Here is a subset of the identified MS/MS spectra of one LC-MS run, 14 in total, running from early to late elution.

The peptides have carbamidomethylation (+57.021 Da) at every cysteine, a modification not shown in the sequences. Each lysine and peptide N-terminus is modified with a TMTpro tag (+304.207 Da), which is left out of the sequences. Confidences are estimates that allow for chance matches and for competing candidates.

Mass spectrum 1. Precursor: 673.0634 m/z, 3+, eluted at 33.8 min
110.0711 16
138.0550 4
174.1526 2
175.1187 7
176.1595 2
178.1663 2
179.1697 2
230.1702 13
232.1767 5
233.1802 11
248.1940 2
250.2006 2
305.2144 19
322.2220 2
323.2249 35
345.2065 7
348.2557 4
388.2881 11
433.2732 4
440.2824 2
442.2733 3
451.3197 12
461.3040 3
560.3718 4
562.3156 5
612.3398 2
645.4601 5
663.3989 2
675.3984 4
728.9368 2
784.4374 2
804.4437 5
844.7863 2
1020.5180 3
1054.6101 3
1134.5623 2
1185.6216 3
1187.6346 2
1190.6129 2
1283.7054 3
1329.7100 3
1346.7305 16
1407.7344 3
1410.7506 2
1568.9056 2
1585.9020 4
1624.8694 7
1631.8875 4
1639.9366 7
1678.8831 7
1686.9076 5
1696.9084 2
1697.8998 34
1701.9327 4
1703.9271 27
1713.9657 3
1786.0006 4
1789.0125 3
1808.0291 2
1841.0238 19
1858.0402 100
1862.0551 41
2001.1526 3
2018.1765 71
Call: QELESENKK
Confidence: good, 90%
Fragment matches: cleaved tag 305.2144 | b1 433.2732 | y1 451.3197 | b2 562.3156 | b3 675.3984 | y8-NH3^2+ 784.4374 | b4 804.4437 | b6 1020.5180 | b7 1134.5623

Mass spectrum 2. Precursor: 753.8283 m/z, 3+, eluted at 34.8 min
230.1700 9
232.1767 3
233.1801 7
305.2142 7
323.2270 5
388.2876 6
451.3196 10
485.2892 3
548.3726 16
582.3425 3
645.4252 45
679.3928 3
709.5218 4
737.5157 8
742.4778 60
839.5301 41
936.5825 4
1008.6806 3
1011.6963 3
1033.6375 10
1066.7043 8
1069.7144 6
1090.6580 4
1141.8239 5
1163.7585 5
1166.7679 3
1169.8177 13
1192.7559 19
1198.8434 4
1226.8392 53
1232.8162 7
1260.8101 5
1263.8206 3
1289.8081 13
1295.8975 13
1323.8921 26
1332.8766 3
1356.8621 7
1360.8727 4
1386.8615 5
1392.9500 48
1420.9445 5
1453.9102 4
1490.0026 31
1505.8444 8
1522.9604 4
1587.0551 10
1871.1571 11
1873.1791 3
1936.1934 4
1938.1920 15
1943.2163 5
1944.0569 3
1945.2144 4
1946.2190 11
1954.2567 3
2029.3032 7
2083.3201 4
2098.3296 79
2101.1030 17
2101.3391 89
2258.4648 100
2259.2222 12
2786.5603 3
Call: KKGPPPPPPK
Confidence: firm, 99%
Fragment matches: cleaved tag 305.2142 | y1 451.3196 | y2 548.3726 | y3 645.4252 | a1 709.5218 | b1 737.5157 | y4 742.4778 | y5 839.5301 | y6 936.5825 | y7 1033.6375 | y8 1090.6580 | a2 1141.8239 | b2 1169.8177 | a3 1198.8434 | b3 1226.8392 | a4 1295.8975 | b4 1323.8921 | a5 1392.9500 | b5 1420.9445 | y9 1522.9604

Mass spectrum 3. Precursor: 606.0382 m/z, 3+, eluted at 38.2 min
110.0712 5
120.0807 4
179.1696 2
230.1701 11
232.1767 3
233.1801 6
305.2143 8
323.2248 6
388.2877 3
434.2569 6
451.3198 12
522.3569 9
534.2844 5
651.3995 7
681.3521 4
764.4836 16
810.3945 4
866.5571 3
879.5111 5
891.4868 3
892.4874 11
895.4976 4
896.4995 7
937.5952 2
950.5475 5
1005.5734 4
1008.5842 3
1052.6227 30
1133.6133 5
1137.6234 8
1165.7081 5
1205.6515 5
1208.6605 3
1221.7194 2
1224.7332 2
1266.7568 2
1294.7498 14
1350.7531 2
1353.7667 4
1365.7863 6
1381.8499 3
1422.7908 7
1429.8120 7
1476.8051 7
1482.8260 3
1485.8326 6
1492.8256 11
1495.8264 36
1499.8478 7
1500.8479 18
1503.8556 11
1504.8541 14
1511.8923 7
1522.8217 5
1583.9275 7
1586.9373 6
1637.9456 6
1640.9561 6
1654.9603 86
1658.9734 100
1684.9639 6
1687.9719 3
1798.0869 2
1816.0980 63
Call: EKADIEAK
Confidence: firm, 99%
Fragment matches: cleaved tag 305.2143 | b1 434.2569 | y1 451.3198 | y2 522.3569 | y3 651.3995 | y4 764.4836 | b2 866.5571 | y5 879.5111 | b3 937.5952 | y6 950.5475 | b4 1052.6227 | b5 1165.7081 | a6 1266.7568 | b6 1294.7498 | b7 1365.7863 | precursor 1816.0980

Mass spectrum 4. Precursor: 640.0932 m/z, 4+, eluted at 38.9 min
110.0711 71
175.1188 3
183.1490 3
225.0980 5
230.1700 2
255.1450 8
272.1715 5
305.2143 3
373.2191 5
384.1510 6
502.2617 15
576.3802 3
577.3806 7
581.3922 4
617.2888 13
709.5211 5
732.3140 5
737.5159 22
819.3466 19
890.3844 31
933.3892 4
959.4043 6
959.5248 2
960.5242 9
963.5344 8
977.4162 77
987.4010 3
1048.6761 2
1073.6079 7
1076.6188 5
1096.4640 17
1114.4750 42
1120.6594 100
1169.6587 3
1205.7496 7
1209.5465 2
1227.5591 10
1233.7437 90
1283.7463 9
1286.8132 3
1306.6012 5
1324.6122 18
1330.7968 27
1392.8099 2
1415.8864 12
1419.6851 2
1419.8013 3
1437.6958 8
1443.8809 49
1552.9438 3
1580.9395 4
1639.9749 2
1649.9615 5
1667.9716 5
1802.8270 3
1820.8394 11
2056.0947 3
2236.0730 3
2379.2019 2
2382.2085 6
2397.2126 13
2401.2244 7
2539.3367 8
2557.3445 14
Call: KPGGGDLPLHSASDDETPR
Confidence: firm, 99%
Fragment matches: immonium H 110.0711 | y1 175.1188 | internal HS 225.0980 | y2-NH3 255.1450 | y2 272.1715 | cleaved tag 305.2143 | y3 373.2191 | internal PGGGD 384.1510 | y4 502.2617 | y5 617.2888 | a1 709.5211 | y6 732.3140 | b1 737.5159 | y7 819.3466 | y8 890.3844 | y9-H2O 959.4043 | y9 977.4162 | y10-H2O 1096.4640 | y10 1114.4750 | b6 1120.6594 | a7 1205.7496 | y11-H2O 1209.5465 | y11 1227.5591 | b7 1233.7437 | y12-H2O 1306.6012 | y12 1324.6122 | b8 1330.7968 | a9 1415.8864 | y13-H2O 1419.6851 | y13 1437.6958 | b9 1443.8809 | a10 1552.9438 | b10 1580.9395 | a11 1639.9749 | b11-H2O 1649.9615 | b11 1667.9716 | y18-H2O 1802.8270 | y18 1820.8394 | b15 2056.0947 | precursor 2557.3445

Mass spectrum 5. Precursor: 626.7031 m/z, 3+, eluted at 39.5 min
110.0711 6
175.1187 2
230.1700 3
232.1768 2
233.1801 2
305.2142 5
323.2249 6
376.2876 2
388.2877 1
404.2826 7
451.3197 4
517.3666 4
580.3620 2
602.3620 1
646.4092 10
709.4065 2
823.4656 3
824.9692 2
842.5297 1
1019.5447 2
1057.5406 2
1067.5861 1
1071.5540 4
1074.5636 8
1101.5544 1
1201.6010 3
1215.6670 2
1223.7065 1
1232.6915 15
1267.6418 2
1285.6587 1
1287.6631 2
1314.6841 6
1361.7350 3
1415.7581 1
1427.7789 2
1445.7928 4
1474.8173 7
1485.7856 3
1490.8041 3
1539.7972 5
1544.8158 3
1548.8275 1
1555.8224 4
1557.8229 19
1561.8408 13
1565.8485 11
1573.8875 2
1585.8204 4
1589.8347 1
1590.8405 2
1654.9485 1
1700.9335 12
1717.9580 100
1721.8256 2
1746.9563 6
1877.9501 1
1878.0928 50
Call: VIEPVGNREEK
Confidence: firm, 99%
Fragment matches: cleaved tag 305.2142 | a1 376.2876 | b1 404.2826 | y1 451.3197 | b2 517.3666 | y2 580.3620 | b3 646.4092 | y3 709.4065 | b5 842.5297 | y6-NH3 1019.5447 | y8-NH3 1215.6670 | y8 1232.6915 | y9 1361.7350 | b10 1427.7789 | y10 1474.8173 | precursor 1878.0928

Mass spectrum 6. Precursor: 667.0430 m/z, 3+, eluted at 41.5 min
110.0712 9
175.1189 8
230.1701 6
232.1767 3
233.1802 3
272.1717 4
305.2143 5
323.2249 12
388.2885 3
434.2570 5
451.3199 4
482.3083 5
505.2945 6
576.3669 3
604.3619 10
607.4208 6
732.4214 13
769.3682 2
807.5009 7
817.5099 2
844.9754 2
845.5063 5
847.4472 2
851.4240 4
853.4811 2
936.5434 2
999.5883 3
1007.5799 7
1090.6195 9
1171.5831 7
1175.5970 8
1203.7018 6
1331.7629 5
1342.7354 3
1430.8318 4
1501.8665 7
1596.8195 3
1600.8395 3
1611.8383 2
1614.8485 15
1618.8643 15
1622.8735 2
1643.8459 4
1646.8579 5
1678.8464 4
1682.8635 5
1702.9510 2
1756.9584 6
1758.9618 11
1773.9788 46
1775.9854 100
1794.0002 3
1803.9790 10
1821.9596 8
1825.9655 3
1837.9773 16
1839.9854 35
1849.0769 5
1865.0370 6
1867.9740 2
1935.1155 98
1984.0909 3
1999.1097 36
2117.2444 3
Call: EAVQLM(ox)AEAEKR
Confidence: good, 90%
Fragment matches: y1 175.1189 | cleaved tag 305.2143 | b1 434.2570 | b2 505.2945 | a3 576.3669 | b3 604.3619 | y2 607.4208 | b4 732.4214 | y4 807.5009 | a5 817.5099 | b5 845.5063 | y5 936.5434 | y6 1007.5799 | y7-CH4SO 1090.6195 | b8-NH3 1175.5970 | y8-CH4SO 1203.7018 | y9-CH4SO 1331.7629 | y10-CH4SO 1430.8318 | y11-CH4SO 1501.8665 | precursor 1999.1097

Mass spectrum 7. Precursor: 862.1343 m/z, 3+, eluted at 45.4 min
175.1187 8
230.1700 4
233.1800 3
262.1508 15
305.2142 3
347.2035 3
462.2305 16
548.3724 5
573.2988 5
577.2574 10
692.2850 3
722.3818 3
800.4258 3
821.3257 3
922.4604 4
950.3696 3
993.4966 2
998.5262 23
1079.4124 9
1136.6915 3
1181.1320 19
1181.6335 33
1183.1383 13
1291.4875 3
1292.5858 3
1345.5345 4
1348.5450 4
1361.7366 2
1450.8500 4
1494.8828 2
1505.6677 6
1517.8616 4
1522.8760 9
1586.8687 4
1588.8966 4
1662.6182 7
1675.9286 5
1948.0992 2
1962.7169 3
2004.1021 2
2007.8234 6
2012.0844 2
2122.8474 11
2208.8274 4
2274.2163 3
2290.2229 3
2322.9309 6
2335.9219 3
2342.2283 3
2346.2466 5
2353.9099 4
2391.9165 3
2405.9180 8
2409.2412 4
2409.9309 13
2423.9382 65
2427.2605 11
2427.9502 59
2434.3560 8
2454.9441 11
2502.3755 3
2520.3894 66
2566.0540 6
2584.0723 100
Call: M(ox)ESQLSASKPTGGLPETAR
Confidence: good, 90%
Fragment matches: y1 175.1187 | cleaved tag 305.2142 | y3 347.2035 | y5 573.2988 | y8 800.4258 | y10 998.5262 | y12 1517.8616 | b9-CH4SO 1522.8760 | b9 1586.8687 | y13 1588.8966 | y14 1675.9286 | b14-CH4SO 1948.0992 | y17 2004.1021 | b14 2012.0844

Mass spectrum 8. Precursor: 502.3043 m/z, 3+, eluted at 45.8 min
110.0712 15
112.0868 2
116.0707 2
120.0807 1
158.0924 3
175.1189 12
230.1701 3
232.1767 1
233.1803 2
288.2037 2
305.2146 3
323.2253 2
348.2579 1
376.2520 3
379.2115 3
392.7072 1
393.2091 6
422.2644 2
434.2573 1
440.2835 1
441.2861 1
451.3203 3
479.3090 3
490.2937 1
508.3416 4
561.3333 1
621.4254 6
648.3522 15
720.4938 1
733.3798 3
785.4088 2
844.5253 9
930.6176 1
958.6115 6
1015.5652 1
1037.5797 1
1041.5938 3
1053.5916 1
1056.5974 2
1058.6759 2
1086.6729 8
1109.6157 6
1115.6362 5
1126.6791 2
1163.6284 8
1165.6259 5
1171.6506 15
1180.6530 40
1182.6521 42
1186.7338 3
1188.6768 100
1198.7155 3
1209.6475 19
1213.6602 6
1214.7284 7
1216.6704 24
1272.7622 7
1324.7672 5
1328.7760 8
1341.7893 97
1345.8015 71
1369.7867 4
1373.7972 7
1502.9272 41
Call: EVDHVLGK
Confidence: good, 90%
Fragment matches: immonium H 110.0712 | cleaved tag 305.2146 | b4^2+ 393.2091 | b1 434.2573 | y1 451.3203 | y2 508.3416 | y3 621.4254 | b3 648.3522 | y4 720.4938 | b4 785.4088

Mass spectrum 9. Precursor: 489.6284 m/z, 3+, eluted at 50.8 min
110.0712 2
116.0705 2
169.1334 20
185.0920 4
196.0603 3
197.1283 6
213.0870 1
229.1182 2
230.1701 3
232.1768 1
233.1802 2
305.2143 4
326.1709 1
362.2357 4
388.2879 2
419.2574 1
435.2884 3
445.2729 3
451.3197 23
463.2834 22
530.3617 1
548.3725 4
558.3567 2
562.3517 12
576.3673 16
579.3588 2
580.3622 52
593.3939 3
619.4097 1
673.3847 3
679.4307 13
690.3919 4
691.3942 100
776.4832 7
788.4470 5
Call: GTLDPVEK
Confidence: firm, 99%
Fragment matches: internal PV-CO 169.1334 | internal DP-CO 185.0920 | internal PV 197.1283 | internal DP 213.0870 | internal LD 229.1182 | cleaved tag 305.2143 | internal LDP 326.1709 | b1 362.2357 | a2 435.2884 | b2-H2O 445.2729 | y1 451.3197 | b2 463.2834 | a3 548.3725 | b3-H2O 558.3567 | y2-H2O 562.3517 | b3 576.3673 | y2 580.3622 | b4-H2O 673.3847 | y3 679.4307 | b4 691.3942 | y4 776.4832 | b5 788.4470

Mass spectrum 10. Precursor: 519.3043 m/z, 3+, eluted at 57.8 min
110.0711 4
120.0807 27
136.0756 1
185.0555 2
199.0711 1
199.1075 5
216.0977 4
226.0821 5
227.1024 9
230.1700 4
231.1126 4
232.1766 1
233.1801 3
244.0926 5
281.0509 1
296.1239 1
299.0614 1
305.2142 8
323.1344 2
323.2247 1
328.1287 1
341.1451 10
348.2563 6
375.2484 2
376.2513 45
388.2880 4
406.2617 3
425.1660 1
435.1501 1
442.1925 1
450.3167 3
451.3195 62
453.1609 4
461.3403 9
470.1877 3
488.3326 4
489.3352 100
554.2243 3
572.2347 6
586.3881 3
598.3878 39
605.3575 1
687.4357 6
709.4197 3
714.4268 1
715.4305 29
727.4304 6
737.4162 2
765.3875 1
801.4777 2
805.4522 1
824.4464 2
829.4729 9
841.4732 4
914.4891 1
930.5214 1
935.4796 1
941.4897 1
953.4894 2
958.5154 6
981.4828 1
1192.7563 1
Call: ALPENEFK
Confidence: firm, 99%
Fragment matches: immonium F 120.0807 | internal PE-CO 199.1075 | internal EN-CO 216.0977 | internal EN-H2O 226.0821 | internal PE 227.1024 | internal EN 244.0926 | cleaved tag 305.2142 | internal PEN-H2O 323.1344 | internal PEN 341.1451 | a1 348.2563 | b1 376.2513 | y1 451.3195 | a2 461.3403 | internal PENE 470.1877 | b2 489.3352 | b3 586.3881 | y2 598.3878 | a4 687.4357 | y3-H2O 709.4197 | b4 715.4305 | y3 727.4304 | a5 801.4777 | y4-NH3 824.4464 | b5 829.4729 | y4 841.4732 | a6 930.5214 | b6-NH3 941.4897 | y5-NH3 953.4894 | b6 958.5154

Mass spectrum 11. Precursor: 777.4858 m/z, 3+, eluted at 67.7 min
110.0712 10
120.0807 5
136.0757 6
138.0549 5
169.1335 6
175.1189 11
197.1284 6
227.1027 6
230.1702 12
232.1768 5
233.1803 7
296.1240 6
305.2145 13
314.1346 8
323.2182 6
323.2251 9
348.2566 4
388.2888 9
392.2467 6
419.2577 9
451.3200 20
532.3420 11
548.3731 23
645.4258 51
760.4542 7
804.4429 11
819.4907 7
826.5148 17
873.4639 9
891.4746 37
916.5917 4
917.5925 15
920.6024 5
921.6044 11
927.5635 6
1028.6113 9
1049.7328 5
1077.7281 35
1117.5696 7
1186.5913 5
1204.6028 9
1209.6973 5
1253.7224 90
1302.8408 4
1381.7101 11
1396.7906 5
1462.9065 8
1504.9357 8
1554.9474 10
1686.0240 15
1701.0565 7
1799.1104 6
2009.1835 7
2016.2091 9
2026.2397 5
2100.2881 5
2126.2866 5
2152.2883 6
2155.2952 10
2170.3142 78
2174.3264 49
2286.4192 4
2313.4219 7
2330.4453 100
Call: NLLKPQTTPVIQTLR
Confidence: firm, 99%
Fragment matches: y1 175.1189 | cleaved tag 305.2145 | b1 419.2577 | b2 532.3420 | b3 645.4258 | y7 826.5148 | y8 927.5635 | y9 1028.6113 | a4 1049.7328 | b4 1077.7281 | y11 1253.7224 | b6 1302.8408 | b8 1504.9357 | y12 1686.0240 | b10 1701.0565 | y13 1799.1104 | precursor 2330.4453
Probably mixed in: SPSDLSPESPVLSSPPK, charge 3, m/z 778.10; its peaks: y1 451.3200 | y2 548.3731 | b5 804.4429 | y5 819.4907 | b6 891.4746 | b8 1117.5696 | b9 1204.6028

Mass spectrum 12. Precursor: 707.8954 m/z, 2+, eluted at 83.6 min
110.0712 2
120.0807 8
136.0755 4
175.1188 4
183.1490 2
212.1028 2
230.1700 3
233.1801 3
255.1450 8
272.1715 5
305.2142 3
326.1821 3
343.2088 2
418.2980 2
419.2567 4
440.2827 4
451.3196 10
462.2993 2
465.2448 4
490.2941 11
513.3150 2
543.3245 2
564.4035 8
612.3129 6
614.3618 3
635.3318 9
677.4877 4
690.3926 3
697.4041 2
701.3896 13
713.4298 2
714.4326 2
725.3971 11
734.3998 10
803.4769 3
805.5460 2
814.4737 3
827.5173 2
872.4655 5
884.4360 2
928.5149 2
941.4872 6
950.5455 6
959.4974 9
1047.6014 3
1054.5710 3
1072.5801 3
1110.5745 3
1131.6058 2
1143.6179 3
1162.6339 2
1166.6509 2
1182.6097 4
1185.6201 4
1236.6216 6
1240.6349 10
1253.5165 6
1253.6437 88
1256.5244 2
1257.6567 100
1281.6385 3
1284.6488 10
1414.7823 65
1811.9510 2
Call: CFLFSIAPR
Confidence: firm, 99%
Fragment matches: immonium F 120.0807 | y1 175.1188 | y2-NH3 255.1450 | y2 272.1715 | cleaved tag 305.2142 | y3-NH3 326.1821 | y3 343.2088 | b1 465.2448 | y5 543.3245 | b2 612.3129 | y6 690.3926 | a3 697.4041 | b3 725.3971 | y7 803.4769 | b4 872.4655 | b5-H2O 941.4872 | y8 950.5455 | b5 959.4974 | b6-H2O 1054.5710 | b6 1072.5801 | b7 1143.6179 | precursor 1414.7823

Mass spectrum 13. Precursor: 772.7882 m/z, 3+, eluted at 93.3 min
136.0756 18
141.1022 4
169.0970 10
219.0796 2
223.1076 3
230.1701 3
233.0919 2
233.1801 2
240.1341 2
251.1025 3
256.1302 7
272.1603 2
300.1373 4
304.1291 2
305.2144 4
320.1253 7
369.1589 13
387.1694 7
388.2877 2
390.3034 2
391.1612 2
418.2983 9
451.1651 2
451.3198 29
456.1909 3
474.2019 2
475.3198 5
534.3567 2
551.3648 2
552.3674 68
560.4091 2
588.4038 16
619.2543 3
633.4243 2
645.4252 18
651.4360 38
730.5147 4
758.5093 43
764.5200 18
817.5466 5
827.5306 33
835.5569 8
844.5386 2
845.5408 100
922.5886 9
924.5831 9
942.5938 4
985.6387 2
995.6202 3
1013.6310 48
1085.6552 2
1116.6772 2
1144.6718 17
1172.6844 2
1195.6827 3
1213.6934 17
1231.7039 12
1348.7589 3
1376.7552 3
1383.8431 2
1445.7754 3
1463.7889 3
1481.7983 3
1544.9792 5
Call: IGIGLSPAMSYSALVTK
Confidence: firm, 99%
Fragment matches: immonium Y 136.0756 | internal PA-CO 141.1022 | internal PA 169.0970 | internal MS 219.0796 | internal SY-CO 223.1076 | internal SY-H2O 233.0919 | internal SY 251.1025 | internal SPA 256.1302 | internal SAL 272.1603 | internal PAM 300.1373 | cleaved tag 305.2144 | internal SPAM 387.1694 | a1 390.3034 | b1 418.2983 | y1 451.3198 | b2 475.3198 | y2-H2O 534.3567 | y2 552.3674 | a3 560.4091 | b3 588.4038 | y3-H2O 633.4243 | b4 645.4252 | y3 651.4360 | a5 730.5147 | b5 758.5093 | y4 764.5200 | y5-H2O 817.5466 | b6-H2O 827.5306 | y5 835.5569 | b6 845.5408 | y6 922.5886 | b7-H2O 924.5831 | b7 942.5938 | a8 985.6387 | b8-H2O 995.6202 | b8 1013.6310 | y7 1085.6552 | a9 1116.6772 | b9 1144.6718 | y8 1172.6844 | b10-H2O 1213.6934 | b10 1231.7039 | b11-H2O 1376.7552 | b12-H2O 1463.7889 | b12 1481.7983

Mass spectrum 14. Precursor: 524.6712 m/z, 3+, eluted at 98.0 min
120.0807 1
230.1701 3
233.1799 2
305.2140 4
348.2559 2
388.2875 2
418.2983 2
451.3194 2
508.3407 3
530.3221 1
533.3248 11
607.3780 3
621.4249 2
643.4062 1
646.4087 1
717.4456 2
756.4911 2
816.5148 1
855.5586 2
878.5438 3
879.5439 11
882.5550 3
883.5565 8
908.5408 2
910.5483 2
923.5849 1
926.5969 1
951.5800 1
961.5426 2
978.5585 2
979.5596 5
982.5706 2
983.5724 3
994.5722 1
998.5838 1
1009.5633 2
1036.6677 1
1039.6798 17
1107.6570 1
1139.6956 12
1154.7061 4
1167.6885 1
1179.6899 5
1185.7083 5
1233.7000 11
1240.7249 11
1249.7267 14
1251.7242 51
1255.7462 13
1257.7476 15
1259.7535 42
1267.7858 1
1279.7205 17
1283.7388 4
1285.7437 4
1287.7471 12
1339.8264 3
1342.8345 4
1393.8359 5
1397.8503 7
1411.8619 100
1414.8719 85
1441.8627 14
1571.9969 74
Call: LLGSYILGK
Confidence: good, 85%
Fragment matches: cleaved tag 305.2140 | b1 418.2983 | y1 451.3194 | y2 508.3407 | y3 621.4249 | a6 923.5849 | b6 951.5800 | y8 1154.7061 | precursor 1571.9969

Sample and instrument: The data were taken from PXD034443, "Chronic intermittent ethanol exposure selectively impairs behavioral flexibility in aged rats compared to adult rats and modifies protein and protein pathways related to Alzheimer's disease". Source species: Rattus norvegicus. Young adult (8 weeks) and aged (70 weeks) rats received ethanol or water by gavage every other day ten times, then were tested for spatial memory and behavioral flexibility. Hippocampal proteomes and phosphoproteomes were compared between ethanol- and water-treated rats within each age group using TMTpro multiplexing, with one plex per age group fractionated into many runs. Sample conditions: material: hippocampus; time: aged (70 weeks old at start); tmt mix: ethanol gavage and water gavage rats; fraction: 24. Digestion protease: trypsin. Mass spectrometer: Q Exactive HF.